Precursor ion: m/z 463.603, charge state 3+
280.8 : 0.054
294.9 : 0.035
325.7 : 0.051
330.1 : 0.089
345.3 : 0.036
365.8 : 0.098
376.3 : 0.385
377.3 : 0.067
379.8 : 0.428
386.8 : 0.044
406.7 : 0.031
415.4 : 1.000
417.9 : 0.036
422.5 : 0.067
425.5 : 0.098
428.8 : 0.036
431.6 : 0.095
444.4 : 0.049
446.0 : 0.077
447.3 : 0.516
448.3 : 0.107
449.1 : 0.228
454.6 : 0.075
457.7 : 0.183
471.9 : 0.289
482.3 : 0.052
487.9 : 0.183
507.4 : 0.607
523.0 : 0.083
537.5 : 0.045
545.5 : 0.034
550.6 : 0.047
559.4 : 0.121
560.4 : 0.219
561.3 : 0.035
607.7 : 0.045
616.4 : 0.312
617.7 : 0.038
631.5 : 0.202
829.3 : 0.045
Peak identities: 376.3 is y1 +K[TMT6plex]; 447.3 is y2 +A; 560.4 is y3 +L; 280.8 is y3^2+; 631.5 is y4 +A; 365.8 is y5^2+ +V; 294.9 is b5^2+; 330.1 is b6^2+ +A; 379.8 is b7^2+ +V; 829.3 is b8 +A; 415.4 is b8^2+; 471.9 is b9^2+ +L; 507.4 is b10^2+ +A; 457.7 is p-H2O^3+; 377.3 is y1 isotope; 448.3 is y2 isotope; 561.3 is y3 isotope
Leading candidate: HNHAQAVALAK[TMT6plex] (secure)
Mods: a TMT 6/10/11-plex tag on K11
Molecular formula: C58[13C]4H102N19[15N]O16
Intensity explained: 70%
Observed mass: 1387.787 Da

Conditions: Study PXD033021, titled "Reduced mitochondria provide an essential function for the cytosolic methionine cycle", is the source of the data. This sample is of Paratrimastix pyriformis origin. The sample: material: cells; tmt channels: differential centrifugation subcellular fractions (LOPIT). enzyme=trypsin. Acquired on Orbitrap Fusion with CID. Fragment m/z values are accurate only to about 0.5.